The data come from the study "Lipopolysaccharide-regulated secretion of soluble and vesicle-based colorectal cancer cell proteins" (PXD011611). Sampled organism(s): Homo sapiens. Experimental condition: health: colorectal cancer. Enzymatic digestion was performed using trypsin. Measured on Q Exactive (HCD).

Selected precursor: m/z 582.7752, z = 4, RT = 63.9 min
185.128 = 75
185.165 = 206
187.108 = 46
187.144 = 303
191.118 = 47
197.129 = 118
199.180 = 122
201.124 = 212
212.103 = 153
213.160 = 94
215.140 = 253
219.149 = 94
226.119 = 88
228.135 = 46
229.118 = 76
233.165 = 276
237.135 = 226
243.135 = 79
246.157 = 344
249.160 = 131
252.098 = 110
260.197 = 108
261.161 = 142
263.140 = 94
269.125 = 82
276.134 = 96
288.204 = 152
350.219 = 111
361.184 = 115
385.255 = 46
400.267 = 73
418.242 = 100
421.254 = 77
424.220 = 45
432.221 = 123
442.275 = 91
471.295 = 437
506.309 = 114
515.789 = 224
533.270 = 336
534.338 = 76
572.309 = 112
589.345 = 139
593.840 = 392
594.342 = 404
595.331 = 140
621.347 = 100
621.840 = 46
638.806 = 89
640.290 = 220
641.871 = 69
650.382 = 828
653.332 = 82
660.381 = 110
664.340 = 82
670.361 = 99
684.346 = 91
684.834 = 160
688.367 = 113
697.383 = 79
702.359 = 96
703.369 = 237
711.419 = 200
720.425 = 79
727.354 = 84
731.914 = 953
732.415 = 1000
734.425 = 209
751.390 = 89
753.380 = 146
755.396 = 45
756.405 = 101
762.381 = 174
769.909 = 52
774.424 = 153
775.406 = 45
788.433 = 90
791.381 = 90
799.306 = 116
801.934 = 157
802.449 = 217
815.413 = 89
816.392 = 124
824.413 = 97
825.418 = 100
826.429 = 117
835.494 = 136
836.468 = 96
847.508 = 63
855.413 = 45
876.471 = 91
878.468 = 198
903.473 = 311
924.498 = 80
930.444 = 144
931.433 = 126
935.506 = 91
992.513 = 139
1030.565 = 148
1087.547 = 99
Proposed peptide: KIC[+57.0215]ALDDNVC[+57.0215]M[+15.9949]AFAGLTADAR
Probability: 0.90
Chemical formula: C96H158N28O33S3; Error: +0.4 ppm; Explained intensity: 13%; Bonds covered: 8 of 20; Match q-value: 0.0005; Source protein: Proteasome subunit alpha type-7 (PSMA7, O14818); Protein positions: 61-81; Organism: Homo sapiens; Precursor neutral mass: 2327.072 Da; Order not fixed by the main ion series: K1-D7, V9-M11, A12-A14, G15-L16, A20-R21
Fragment assignments: 246.157 (y2), 361.184 (y3), 432.221 (y4), 533.270 (y5), 703.369 (y7), 992.513 (y10), 816.392 (b7), 930.444 (b8), 756.405 (y8-H2O), 903.473 (y9-H2O), 684.346 (b6-NH3)